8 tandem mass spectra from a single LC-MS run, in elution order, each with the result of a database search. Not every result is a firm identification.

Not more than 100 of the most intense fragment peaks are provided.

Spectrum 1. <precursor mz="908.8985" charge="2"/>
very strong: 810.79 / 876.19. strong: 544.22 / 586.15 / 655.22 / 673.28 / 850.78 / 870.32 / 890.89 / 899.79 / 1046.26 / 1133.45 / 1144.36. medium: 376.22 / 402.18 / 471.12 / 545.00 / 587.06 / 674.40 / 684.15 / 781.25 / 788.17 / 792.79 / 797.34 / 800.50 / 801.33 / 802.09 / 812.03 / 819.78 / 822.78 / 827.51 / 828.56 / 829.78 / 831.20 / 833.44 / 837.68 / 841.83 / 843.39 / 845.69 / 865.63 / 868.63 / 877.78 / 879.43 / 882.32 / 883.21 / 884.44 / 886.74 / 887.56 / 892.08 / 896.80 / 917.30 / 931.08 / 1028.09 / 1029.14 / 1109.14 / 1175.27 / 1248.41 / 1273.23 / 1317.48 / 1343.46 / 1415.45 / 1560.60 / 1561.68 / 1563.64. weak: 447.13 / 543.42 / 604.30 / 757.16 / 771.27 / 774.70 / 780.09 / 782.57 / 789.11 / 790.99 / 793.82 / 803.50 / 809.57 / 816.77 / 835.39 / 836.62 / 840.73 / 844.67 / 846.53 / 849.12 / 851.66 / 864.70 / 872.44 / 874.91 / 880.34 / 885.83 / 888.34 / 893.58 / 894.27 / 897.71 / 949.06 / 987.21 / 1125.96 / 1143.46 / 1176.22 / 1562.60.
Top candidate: (tmt)-GDS(ph)DSEEDEPAK(tmt) [near certain, 98%]
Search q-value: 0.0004
Peak identities:
- y(1), 376.22
- b(2), 402.18
- y(2), 447.13
- b(3)-H3PO4, 471.12
- y(3), 544.22
- b(4)-H3PO4, 586.15
- b(4)-H3PO4 13C, 587.06
- y(4)-H2O, 655.22
- y(4) or b(5)-H3PO4, 673.28
- b(4), 684.15
- y(5), 788.17
- y(5) 13C, 789.11
- b(6)-H3PO4, 802.09
- b(6)-H2O, 882.32
- p-H2O²⁺, 899.79
- y(6), 917.30
- b(7), 1029.14
- y(7) or b(8)-H3PO4, 1046.26
- y(8), 1133.45
- b(8), 1144.36
- b(9)-H3PO4, 1175.27
- b(9)-H3PO4 13C, 1176.22
- y(9), 1248.41
- b(9), 1273.23
- y(10)-H3PO4, 1317.48
- b(11)-H3PO4, 1343.46
- y(10), 1415.45

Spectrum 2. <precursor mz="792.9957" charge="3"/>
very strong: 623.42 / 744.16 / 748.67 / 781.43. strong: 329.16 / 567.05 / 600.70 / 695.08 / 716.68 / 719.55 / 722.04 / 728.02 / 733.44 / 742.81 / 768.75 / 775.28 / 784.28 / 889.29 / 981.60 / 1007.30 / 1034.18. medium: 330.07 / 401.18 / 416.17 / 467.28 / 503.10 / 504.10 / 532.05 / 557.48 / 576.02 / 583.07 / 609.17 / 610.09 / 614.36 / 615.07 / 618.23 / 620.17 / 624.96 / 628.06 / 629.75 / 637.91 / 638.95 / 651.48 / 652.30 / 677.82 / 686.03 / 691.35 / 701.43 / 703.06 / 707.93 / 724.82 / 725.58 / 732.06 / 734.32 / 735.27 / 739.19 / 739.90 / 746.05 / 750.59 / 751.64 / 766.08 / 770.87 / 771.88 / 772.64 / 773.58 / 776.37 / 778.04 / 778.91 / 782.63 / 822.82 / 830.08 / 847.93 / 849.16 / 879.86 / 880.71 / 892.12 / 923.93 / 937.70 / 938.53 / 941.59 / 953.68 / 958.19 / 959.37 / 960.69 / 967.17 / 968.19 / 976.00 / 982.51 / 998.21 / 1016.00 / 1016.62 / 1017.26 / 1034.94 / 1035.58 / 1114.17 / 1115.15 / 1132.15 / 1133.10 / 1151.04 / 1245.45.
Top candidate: (tmt)-AM(ox)AEEDNGS(ph)IGEETDSSPGR [very likely, 95%]
Peak identities:
- y(3), 329.16
- y(4), 416.17
- y(5), 503.10
- y(6), 618.23
- b(10)-H3PO4²⁺, 623.42
- b(12)-H3PO4²⁺, 716.68
- y(7), 719.55
- b(13)²⁺, 830.08
- b(6), 892.12
- b(17)-H3PO4²⁺, 976.00
- b(16)²⁺, 981.60

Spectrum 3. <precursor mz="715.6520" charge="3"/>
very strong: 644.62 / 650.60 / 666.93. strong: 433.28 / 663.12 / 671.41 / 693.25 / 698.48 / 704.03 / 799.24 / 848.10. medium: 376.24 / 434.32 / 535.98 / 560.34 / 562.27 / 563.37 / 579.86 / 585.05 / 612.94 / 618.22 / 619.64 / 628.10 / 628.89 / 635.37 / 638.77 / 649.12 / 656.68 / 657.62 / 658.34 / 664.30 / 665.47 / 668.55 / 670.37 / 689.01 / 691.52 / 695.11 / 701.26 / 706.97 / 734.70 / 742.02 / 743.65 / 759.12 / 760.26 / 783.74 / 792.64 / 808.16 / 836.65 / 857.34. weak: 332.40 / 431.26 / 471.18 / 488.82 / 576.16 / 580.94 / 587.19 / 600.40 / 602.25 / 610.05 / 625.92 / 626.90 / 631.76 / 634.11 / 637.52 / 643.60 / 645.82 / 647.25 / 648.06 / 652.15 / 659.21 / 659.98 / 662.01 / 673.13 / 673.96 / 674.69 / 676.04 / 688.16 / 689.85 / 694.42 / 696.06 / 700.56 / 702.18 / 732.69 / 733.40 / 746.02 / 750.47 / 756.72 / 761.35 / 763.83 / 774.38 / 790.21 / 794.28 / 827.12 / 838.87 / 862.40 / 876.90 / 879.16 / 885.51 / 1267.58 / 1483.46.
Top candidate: (tmt)-ASATSLS(ph)GS(ph)DSETEGK(tmt) [toss-up, 45%] / (tmt)-ASATSLS(ph)GSDS(ph)ETEGK(tmt) [long shot, 35%] / (tmt)-ASATSLSGS(ph)DS(ph)ETEGK(tmt) [long shot, 10%]
Peak identities under the best match:
- y(1), 376.24
- a(3), 431.26
- y(2), 433.28
- y(2) 13C, 434.32
- b(4), 560.34
- y(3), 562.27
- y(3) 13C, 563.37
- b(10)-H3PO4²⁺, 585.05
- y(10)-H3PO4²⁺, 644.62
- b(5), 647.25
- y(4), 663.12
- y(4) 13C, 664.30
- b(11)-H2O²⁺, 668.55
- y(10)²⁺ or b(12)-H3PO4²⁺, 693.25
- b(13)-H3PO4²⁺, 743.65
- b(6), 760.26
- b(6) 13C, 761.35
- y(5)-H2O, 774.38
- b(13)²⁺ or y(5), 792.64
- b(14)-H3PO4²⁺, 808.16
- b(14)-H2O²⁺, 848.10

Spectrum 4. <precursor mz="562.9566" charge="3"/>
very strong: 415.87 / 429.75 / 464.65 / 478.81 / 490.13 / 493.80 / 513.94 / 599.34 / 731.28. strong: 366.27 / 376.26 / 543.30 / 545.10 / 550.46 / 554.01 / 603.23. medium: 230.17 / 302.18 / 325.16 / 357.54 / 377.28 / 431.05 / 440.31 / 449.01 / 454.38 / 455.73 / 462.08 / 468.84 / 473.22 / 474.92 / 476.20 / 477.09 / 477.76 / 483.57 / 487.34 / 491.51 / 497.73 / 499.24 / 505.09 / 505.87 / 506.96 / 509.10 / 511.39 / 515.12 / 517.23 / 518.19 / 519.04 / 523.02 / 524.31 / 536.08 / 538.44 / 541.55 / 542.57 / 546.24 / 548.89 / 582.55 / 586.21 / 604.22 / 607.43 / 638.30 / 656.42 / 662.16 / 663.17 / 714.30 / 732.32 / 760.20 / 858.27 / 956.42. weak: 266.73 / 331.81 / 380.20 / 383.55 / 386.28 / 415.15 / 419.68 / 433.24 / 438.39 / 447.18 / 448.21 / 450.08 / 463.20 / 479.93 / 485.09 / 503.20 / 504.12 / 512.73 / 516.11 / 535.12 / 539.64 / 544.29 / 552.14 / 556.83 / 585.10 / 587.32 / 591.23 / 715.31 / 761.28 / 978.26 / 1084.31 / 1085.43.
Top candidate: (tmt)-S(ph)ESM(ox)PVQLNK(tmt) [likely, 75%] / (tmt)-SES(ph)M(ox)PVQLNK(tmt) [long shot, 20%]
Peak identities under the best match:
- y(4)²⁺, 366.27
- y(1), 376.26
- y(1) 13C, 377.28
- y(5)²⁺, 415.87
- y(6)²⁺, 464.65
- y(2)-NH3, 473.22
- b(6)²⁺, 478.81
- y(2), 490.13
- b(7)-H3PO4²⁺, 493.80
- b(7)²⁺, 542.57
- b(8)-H3PO4²⁺, 550.46
- b(8)²⁺, 599.34
- y(3), 603.23
- y(3) 13C, 604.22
- b(9)-H3PO4²⁺, 607.43
- b(9)²⁺, 656.42
- b(4)-H3PO4, 662.16
- b(4)-H3PO4 13C, 663.17
- y(4)-NH3, 714.30
- y(4)-NH3 13C, 715.31
- y(4), 731.28
- y(4) 13C, 732.32
- b(4), 760.20
- b(4) 13C, 761.28
- b(6)-H3PO4, 858.27
- b(6), 956.42
- b(7), 1084.31
- b(7) 13C, 1085.43

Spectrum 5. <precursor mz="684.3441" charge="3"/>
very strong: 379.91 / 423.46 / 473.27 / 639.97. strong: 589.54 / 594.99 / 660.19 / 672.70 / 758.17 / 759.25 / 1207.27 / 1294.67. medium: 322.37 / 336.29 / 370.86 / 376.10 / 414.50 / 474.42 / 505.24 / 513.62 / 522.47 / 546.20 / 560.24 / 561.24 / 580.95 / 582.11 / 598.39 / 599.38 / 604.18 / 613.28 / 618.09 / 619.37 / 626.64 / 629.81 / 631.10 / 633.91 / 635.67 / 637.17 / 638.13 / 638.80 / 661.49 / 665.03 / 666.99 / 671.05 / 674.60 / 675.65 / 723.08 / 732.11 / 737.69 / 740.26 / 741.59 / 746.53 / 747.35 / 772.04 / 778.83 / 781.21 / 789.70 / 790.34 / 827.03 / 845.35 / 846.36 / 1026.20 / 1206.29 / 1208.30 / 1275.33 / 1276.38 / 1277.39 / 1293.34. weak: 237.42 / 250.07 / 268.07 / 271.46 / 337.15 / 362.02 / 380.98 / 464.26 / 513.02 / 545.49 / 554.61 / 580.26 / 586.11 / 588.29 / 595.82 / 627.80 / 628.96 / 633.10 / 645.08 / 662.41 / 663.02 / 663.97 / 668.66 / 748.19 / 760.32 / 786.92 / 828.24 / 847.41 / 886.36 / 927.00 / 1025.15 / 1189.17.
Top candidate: (tmt)-YSPTS(ph)PTYSPTSPK(tmt) [likely, 75%] / (tmt)-YSPTSPT(ph)YSPTSPK(tmt) [long shot, 15%] / (tmt)-YS(ph)PTSPTYSPTSPK(tmt) [long shot, 5%]
Peak identities under the best match:
- y(1), 376.10
- y(5)²⁺, 379.91
- y(6)²⁺ or b(5)²⁺, 423.46
- y(2), 473.27
- y(2) 13C, 474.42
- y(3), 560.24
- b(8)-H2O²⁺ or y(9)-H2O²⁺, 594.99
- b(9)-H3PO4²⁺, 598.39
- y(9)²⁺ or b(8)²⁺, 604.18
- b(9)-H2O²⁺ or y(10)-H3PO4²⁺, 638.13
- b(4)-H2O, 660.19
- y(4), 661.49
- y(4) 13C, 662.41
- b(11)²⁺, 746.53
- y(5), 758.17
- b(12)²⁺, 790.34
- y(6) or b(5), 845.35
- b(8) or y(9), 1206.29
- b(9), 1293.34

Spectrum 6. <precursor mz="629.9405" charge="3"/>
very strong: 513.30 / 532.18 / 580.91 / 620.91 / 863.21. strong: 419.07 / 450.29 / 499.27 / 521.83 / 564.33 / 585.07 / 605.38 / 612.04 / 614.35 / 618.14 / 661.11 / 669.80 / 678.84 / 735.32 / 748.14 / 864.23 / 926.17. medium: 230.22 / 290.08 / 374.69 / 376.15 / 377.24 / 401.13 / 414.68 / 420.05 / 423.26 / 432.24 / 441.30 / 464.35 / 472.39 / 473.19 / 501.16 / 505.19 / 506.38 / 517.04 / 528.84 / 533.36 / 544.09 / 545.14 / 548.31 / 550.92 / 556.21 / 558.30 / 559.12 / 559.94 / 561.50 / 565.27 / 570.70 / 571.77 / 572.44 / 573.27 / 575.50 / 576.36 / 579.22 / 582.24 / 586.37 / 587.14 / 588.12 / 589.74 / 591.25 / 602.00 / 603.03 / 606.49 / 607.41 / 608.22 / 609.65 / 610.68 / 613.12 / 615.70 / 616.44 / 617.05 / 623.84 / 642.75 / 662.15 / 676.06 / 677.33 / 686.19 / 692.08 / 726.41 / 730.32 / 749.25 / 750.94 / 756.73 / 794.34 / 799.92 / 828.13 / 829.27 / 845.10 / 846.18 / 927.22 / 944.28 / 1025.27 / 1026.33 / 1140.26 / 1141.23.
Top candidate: (tmt)-LEGDS(ph)DVDSELEDR [near certain, 99%]
Peak identities:
- y(2), 290.08
- y(6)²⁺, 374.69
- y(3), 419.07
- y(3) 13C, 420.05
- y(7)²⁺, 432.24
- b(7)-H3PO4²⁺, 464.35
- a(3), 501.16
- b(7)²⁺, 513.30
- b(8)-H3PO4²⁺, 521.83
- y(4), 532.18
- y(4) 13C, 533.36
- b(8)²⁺, 570.70
- b(9)-H2O²⁺, 605.38
- b(9)²⁺, 614.35
- y(5), 661.11
- y(5) 13C, 662.15
- b(10)-H2O²⁺, 669.80
- b(10)²⁺, 678.84
- b(11)-H3PO4²⁺, 686.19
- b(11)²⁺, 735.32
- y(6), 748.14
- y(6) 13C, 749.25
- b(12)-H3PO4²⁺, 750.94
- b(12)²⁺, 799.92
- y(7), 863.21
- y(7) 13C, 864.23
- b(6), 926.17
- b(6) 13C, 927.22
- y(8)-H2O, 944.28
- b(7), 1025.27
- b(7) 13C, 1026.33
- b(8), 1140.26
- b(8) 13C, 1141.23

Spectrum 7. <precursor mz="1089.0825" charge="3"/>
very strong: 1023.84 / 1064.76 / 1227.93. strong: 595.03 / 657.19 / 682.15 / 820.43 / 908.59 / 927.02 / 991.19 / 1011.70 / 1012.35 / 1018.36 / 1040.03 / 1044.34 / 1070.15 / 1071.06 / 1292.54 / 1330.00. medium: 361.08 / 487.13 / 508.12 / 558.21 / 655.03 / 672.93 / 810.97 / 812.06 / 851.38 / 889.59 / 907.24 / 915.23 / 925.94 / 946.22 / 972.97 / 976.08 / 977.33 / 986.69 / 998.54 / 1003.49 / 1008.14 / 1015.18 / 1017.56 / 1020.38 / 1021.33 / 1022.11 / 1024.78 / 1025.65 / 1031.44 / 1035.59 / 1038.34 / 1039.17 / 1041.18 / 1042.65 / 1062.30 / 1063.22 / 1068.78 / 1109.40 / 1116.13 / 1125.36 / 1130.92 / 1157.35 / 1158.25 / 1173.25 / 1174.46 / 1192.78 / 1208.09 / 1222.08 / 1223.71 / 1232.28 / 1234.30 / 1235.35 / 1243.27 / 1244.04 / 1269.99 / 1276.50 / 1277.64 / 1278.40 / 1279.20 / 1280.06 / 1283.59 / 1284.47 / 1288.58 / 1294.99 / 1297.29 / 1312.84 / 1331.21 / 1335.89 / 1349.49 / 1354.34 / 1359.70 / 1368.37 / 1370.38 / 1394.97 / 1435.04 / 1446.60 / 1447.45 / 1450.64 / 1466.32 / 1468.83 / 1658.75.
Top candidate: (tmt)-SAVAVYSYSC(cam)EGS(ph)EDES(ph)EDESSFEGR [likely, 75%] / (tmt)-SAVAVYSYS(ph)C(cam)EGSEDES(ph)EDESSFEGR [long shot, 15%]
Peak identities under the best match:
- y(3), 361.08
- b(3), 487.13
- y(4), 508.12
- b(4), 558.21
- y(5), 595.03
- b(5), 657.19
- y(6), 682.15
- y(7), 810.97
- y(7) 13C, 812.06
- b(6), 820.43
- b(14)-H3PO4²⁺, 851.38
- b(7), 907.24
- b(15)-H3PO4²⁺, 908.59
- b(16)²⁺, 1022.11
- b(8), 1070.15
- b(9), 1157.35
- b(9) 13C, 1158.25
- y(10), 1222.08
- b(19)²⁺, 1227.93
- b(20)-H3PO4²⁺, 1243.27
- b(20)²⁺, 1292.54
- b(21)²⁺, 1335.89
- y(22)²⁺, 1354.34
- y(12)-H3PO4, 1368.37
- b(11), 1446.60
- b(11) 13C, 1447.45
- y(12), 1466.32

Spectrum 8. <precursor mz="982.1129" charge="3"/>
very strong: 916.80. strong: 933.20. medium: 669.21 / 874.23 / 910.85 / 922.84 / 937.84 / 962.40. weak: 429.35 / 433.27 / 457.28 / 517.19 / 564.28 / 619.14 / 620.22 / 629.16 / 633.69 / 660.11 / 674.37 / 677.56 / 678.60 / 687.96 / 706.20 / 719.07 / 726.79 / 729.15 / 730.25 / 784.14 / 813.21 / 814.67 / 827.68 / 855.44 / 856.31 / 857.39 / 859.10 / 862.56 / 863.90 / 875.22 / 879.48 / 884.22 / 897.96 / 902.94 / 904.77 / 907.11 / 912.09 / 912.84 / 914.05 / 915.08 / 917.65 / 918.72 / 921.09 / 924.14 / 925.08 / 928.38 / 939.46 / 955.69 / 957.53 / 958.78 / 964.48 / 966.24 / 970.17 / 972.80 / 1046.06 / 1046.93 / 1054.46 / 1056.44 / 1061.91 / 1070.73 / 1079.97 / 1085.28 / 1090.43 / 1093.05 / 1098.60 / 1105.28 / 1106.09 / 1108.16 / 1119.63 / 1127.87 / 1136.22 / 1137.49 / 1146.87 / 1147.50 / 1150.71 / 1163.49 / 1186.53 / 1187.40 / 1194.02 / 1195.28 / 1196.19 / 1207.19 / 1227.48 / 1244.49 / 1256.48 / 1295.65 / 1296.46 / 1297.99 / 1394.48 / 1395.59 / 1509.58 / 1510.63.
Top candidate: (tmt)-NLPSSMFVSSDDAS(ph)RS(ph)PASGEGK(tmt) [likely, 75%] / (tmt)-NLPSSMFVSSDDASRS(ph)PAS(ph)GEGK(tmt) [long shot, 15%] / (tmt)-NLPSSMFVSSDDAS(ph)RSPAS(ph)GEGK(tmt) [long shot, 5%]
Peak identities under the best match:
- y(2), 433.27
- b(2), 457.28
- y(4), 619.14
- y(11)-H3PO4²⁺, 669.21
- y(5), 706.20
- y(12)-H3PO4²⁺, 726.79
- y(13)-H3PO4²⁺, 784.14
- b(18)-H3PO4²⁺, 1070.73
- b(11), 1394.48
- b(11) 13C, 1395.59
- b(12), 1509.58
- b(12) 13C, 1510.63

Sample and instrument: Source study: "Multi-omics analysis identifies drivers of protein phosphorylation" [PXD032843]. Sample from Mus musculus. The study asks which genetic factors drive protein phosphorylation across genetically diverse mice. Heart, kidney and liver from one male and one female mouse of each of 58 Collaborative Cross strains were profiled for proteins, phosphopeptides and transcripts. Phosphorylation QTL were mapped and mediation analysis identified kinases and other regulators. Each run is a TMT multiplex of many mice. Experimental condition: strain: Collaborative Cross strains (mixed in multiplex); material: liver; treatment: fasted 6 hours; extract: Fe-NTA phosphopeptide enrichment; multiplexed samples: male and female mice of 58 Collaborative Cross strains plus pooled reference. Protein digestion was performed with trypsin. Tandem mass spectra were obtained by CID. Fragments were measured at unit resolution, so match them within 0.5 m/z.